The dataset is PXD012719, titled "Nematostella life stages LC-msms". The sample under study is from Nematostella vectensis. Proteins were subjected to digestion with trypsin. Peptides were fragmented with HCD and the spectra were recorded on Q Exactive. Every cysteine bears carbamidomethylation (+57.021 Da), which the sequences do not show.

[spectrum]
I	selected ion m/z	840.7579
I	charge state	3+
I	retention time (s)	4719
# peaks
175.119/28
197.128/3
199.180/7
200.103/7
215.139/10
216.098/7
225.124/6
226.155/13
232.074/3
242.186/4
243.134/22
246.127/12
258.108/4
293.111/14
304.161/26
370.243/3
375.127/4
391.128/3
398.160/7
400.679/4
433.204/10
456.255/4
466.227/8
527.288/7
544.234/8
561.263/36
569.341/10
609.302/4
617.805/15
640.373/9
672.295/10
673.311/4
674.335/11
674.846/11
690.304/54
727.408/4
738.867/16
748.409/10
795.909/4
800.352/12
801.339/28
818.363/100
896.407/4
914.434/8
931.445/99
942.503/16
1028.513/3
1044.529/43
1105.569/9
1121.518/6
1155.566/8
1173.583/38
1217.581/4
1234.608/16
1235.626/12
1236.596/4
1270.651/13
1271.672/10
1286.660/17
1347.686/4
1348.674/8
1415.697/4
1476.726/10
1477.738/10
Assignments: 175.119 y1 +R, 304.161 y2 +E, 433.204 y3 +E, 561.263 y4 +Q, 690.304 y5 +E, 818.363 y6 +Q, 931.445 y7 +L, 466.227 y7²⁺, 1044.529 y8 +I, 1173.583 y9 +E, 1286.660 y10 +L, 1415.697 y11 +E, 242.186 b2 +IK, 370.243 b3 +Q, 569.341 b5 +AQ, 640.373 b6 +A, 727.408 b7 +S, 942.503 b9 +SQ, 1105.569 b10 +Y, 1234.608 b11 +E, 617.805 b11²⁺, 1347.686 b12 +L, 1476.726 b13 +E, 738.867 b13²⁺, 544.234 y4-NH3, 672.295 y5-H2O, 800.352 y6-H2O, 801.339 y6-NH3, 400.679 y6-H2O²⁺, 1155.566 y9-H2O, 1217.581 b11-NH3, 200.103 internal-QA, 215.139 internal-EL-CO, 216.098 internal-SQ, 225.124 internal-EL-H2O, 243.134 internal-EL, 258.108 internal-QE, 293.111 internal-YE, 456.255 internal-KQAQ, 1477.738 b13 13C
Top candidate: IKQAQASSQYELEILQEQEER
Certainty: high, 99%
Modifications: none
Calculated monoisotopic mass: 2519.2504 Da
Precursor mass error: +0.6 ppm
Share of listed intensity explained: 81%
Cleavages seen: 17 of 20
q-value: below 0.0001
Taxon: Nematostella vectensis
Observed mass: 2519.252 Da
Stretches of unproven order: I1-K2, A4-Q5, S8-Q9